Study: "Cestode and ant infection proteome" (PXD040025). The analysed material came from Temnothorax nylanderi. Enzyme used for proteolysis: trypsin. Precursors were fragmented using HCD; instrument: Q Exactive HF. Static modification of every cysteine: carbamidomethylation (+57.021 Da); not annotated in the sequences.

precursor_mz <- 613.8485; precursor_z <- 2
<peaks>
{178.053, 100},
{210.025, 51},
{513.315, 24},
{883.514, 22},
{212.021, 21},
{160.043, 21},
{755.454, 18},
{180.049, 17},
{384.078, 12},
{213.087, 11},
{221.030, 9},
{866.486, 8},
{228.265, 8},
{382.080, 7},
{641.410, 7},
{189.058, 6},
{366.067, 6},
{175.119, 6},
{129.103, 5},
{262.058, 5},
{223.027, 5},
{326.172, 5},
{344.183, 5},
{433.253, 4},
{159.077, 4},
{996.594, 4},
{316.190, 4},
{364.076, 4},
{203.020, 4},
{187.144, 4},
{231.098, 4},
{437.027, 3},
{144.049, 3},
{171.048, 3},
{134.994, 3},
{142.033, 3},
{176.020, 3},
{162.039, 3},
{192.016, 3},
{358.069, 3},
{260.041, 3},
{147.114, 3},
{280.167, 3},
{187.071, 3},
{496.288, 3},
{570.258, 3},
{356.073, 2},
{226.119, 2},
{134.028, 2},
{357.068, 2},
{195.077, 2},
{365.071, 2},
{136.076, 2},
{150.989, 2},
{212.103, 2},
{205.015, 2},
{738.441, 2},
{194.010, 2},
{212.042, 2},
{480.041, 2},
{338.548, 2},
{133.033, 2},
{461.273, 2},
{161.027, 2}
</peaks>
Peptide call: [+42.0106]-STIQNKPQLR
Assignment confidence: near certain
Alternatives: n/a
Calculated mass: 1225.6779 Da | Share of listed intensity explained: 24% | Backbone bonds with an ion: 6 of 9
Labelled peaks:
175.12 → y1
213.09 → b2-H2O
231.10 → b2
316.19 → a3
326.17 → b3-H2O
344.18 → b3
496.29 → y4-NH3
513.32 → y4
641.41 → y5
755.45 → y6
866.49 → y7-NH3
883.51 → y7
996.59 → y8